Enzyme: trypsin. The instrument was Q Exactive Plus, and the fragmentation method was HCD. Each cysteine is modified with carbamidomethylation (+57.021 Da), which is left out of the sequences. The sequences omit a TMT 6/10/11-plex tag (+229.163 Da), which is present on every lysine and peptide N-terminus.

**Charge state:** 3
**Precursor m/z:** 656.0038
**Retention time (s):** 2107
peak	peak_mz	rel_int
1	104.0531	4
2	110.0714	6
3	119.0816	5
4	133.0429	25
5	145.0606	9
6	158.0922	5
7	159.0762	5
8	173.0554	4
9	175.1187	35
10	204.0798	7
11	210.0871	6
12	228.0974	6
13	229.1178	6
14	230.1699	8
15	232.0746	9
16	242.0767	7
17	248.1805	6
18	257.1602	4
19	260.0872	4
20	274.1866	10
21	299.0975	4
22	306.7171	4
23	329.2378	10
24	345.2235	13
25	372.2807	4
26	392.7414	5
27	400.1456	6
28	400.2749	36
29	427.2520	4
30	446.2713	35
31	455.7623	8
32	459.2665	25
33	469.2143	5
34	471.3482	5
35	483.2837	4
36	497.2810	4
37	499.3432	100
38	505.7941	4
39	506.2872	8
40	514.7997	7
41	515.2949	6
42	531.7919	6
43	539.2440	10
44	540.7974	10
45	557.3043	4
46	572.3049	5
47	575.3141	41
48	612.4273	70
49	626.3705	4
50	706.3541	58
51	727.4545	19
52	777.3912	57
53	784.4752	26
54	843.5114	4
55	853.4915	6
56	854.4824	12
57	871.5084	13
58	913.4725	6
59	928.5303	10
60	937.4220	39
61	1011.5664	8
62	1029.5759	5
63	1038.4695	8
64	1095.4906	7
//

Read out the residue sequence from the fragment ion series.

Precursor m/z 656.0038 at 3+ works out to 1964.990 Da neutral mass.

y ladder (C-terminus first), start = water + proton (19.018):
y1 175.1187: +156.1009 = R
y2 274.1866: +99.0679 = V
y3 345.2235: +71.0369 = A
y4 446.2713: +101.0478 = T
y5 575.3141: +129.0428 = E
y6 706.3541: +131.0400 = M
y7 777.3912: +71.0371 = A
y8 937.4220: +160.0308 = C(+57.02)
y9 1038.4695: +101.0475 = T
y10 1095.4906: +57.0211 = G
The gap from the last y ion to the whole peptide (MH+) is 870.51, which corresponds to an unread stretch

b series read N-terminus first; origin at a proton (1.007):
b1 329.2378: +328.2305 = V with the terminal +229.16
b2 400.2749: +71.0371 = A
b3 499.3432: +99.0683 = V
b4 612.4273: +113.0841 = L/I
b5 727.4545: +115.0272 = perhaps D
b6 784.4752: +57.0207 = G
b7 871.5084: +87.0332 = S
b8 928.5303: +57.0219 = G
b9 1029.5759: +101.0456 = T

From these steps alone: VAVL[115.0272 Da]GSGTCAMETAVR. I and L are not distinguished.

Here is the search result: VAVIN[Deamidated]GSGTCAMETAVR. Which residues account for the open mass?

Gap 115.0272 -> N[Deamidated] (115.027)
Total: 1964.986 Da calculated, 1964.990 Da from the precursor.

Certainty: almost certain
Marked peaks:
104.0531 → immonium M
133.0429 → immonium C(cam)
145.0606 → internal GS
158.0922 → y1-NH3
159.0762 → internal GT
173.0554 → internal N[Deamidated]G
175.1187 → y1
204.0798 → internal CA-CO
229.1178 → internal IN[Deamidated]
230.1699 → whole tag
232.0746 → internal CA
242.0767 → internal N[Deamidated]GS-H2O
257.1602 → y2-NH3
260.0872 → internal N[Deamidated]GS
274.1866 → y2
329.2378 → b1
345.2235 → y3
372.2807 → a2
400.2749 → b2
446.2713 → y4
469.2143 → y8 2+
471.3482 → a3
499.3432 → b3
539.2440 → y10-H2O 2+
557.3043 → y5-H2O
575.3141 → y5
612.4273 → b4
706.3541 → y6
727.4545 → b5
777.3912 → y7
784.4752 → b6
843.5114 → a7
853.4915 → b7-H2O
854.4824 → b7-NH3
871.5084 → b7
928.5303 → b8
937.4220 → y8
1011.5664 → b9-H2O
1029.5759 → b9
1038.4695 → y9
1095.4906 → y10